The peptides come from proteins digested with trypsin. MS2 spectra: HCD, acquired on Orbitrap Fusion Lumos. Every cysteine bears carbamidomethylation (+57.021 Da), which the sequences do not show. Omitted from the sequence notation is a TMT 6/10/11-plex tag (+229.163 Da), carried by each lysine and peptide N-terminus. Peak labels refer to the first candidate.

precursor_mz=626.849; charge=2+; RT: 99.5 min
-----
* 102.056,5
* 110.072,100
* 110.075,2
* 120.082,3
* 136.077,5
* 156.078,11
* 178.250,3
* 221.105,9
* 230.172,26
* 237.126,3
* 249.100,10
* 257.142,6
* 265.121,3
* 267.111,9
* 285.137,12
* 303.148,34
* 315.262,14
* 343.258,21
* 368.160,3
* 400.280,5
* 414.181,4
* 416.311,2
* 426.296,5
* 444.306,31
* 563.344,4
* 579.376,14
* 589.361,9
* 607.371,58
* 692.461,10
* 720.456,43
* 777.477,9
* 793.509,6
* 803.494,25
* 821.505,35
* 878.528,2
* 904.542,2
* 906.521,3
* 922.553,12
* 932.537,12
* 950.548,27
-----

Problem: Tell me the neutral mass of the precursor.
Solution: Result 1251.683 Da; calc: (m/z − 1.00728) × 2.

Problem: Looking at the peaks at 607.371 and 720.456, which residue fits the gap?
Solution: Between the peaks lies a gap of 113.085, matching leucine or isoleucine (L/I), for which the residue mass is 113.084.

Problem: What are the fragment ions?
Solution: 110.072 imm H | 607.371 b3 | 720.456 b4 | 821.505 b5 | 303.148 y2 | 444.306 b2 | 950.548 b6 | 230.172 cleaved tag | 803.494 b5-H2O | 343.258 b1 | 315.262 a1 | 579.376 a3 | 285.137 y2-H2O | 932.537 b6-H2O | 922.553 a6 | 249.100 EH-H2O internal | 692.461 a4 | 267.111 EH internal | 589.361 b3-H2O | 793.509 a5 | 426.296 b2-H2O | 136.077 imm Y | 102.056 imm E | 414.181 y3-H2O | 237.126 TY-CO internal | 120.082 imm F | 265.121 TY internal | 368.160 TEH internal | 416.311 a2

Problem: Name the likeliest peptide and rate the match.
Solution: ITYLTEHF
Est. probability: 0.99
Also possible: none in contention

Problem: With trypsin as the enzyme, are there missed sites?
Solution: None present.

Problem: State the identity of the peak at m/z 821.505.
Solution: You are looking at b5 at m/z 821.505, which corresponds to the first 5 residues (ITYLT), charge 1+.

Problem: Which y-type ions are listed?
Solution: y2.